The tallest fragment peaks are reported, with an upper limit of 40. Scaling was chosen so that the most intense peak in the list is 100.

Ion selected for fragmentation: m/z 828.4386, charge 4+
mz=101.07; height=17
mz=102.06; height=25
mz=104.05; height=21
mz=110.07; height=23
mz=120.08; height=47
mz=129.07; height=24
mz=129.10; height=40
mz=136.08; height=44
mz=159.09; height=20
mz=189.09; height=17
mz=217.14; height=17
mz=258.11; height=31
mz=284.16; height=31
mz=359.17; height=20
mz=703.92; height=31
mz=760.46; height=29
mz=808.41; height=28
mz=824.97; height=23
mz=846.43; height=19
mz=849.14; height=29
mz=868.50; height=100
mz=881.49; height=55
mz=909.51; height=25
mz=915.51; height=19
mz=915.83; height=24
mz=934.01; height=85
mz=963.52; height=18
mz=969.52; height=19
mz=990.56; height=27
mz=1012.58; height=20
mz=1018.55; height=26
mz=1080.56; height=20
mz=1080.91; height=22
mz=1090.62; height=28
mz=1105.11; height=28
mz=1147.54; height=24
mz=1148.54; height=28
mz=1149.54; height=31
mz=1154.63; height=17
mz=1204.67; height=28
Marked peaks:
703.92	y12²⁺
760.46	y13²⁺
824.97	y14²⁺
868.50	y15²⁺
934.01	y16²⁺
990.56	y17²⁺
1090.62	y19²⁺
1204.67	y21²⁺
849.14	y22³⁺
881.49	y23³⁺
969.52	y25³⁺
1018.55	y26³⁺
1080.56	y28³⁺
129.07	b2
258.11	b3
129.10	y1-H2O
101.07	a2
102.06	E immonium
104.05	M immonium
110.07	H immonium
120.08	F immonium
136.08	Y immonium
Top candidate: AGEFYTPHEVSLLMSEIVAAHLKDRQQIK - 99%
Mods: none; Error: +2.2 ppm; Matched intensity: 65%; Backbone bonds with an ion: 14 of 28; Species: Akkermansia muciniphila; Measured neutral mass: 3309.725 Da; Order taken from the database: Y5-T6, E9-V10, S11-L12, V18-K29

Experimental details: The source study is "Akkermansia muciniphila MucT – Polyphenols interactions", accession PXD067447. The sample under study is from Akkermansia muciniphila ATCC BAA-835. Sample details: strain: MucT (ATCC BAA-835); material: cells; medium: basal medium; treatment: vehicle control; time: 12 h. Digestion was done with trypsin. Instrument: Orbitrap Exploris 480, HCD.